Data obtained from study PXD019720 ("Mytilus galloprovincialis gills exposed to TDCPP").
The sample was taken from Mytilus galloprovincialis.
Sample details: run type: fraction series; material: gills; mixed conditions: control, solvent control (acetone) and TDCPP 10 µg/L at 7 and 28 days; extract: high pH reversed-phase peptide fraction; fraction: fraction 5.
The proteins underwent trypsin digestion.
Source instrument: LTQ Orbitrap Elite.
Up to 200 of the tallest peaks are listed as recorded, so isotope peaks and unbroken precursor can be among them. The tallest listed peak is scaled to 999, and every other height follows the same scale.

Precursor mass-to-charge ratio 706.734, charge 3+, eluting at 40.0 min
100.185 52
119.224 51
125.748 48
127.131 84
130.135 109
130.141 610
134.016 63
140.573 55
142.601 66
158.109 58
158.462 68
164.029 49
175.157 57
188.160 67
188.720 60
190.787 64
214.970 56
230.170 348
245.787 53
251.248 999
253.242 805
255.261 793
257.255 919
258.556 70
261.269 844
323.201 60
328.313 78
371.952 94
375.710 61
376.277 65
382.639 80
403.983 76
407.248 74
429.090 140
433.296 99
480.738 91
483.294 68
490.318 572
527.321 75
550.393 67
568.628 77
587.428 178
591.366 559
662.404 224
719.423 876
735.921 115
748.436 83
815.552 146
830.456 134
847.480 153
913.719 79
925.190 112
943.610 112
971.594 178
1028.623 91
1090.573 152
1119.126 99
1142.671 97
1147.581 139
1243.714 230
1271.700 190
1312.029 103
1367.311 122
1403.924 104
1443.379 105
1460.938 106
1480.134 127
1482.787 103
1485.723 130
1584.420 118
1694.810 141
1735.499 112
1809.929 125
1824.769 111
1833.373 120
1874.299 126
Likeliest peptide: [TMT6plex]-K[TMT6plex]AGGAQGGGEQGATGGK[TMT6plex] (0.99)
Modifications: a TMT 6/10/11-plex tag on the N-terminus, a TMT 6/10/11-plex tag on K1 and a TMT 6/10/11-plex tag on K17 | Intensity explained: 37% | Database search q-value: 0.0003 | Protein: Small EDRK-rich factor-like N-terminal domain-containing protein (MGAL_10B006490, A0A8B6C3V1) | Protein's organism: Mytilus galloprovincialis | Measured neutral mass: 2117.180 Da | Stretches of unproven order: A2-Q6
Peak assignments:
mz,ion
127.131,reporter
130.135,reporter
130.141,reporter
230.170,tag ion
376.277,y1
433.296,y2
490.318,y3
587.428,b1
591.366,y4
662.404,y5
719.423,y6
830.456,y7-NH3
847.480,y7
943.610,a6
971.594,b6
1028.623,b7
1090.573,y10
1142.671,b9
1147.581,y11
1243.714,a10
1271.700,b10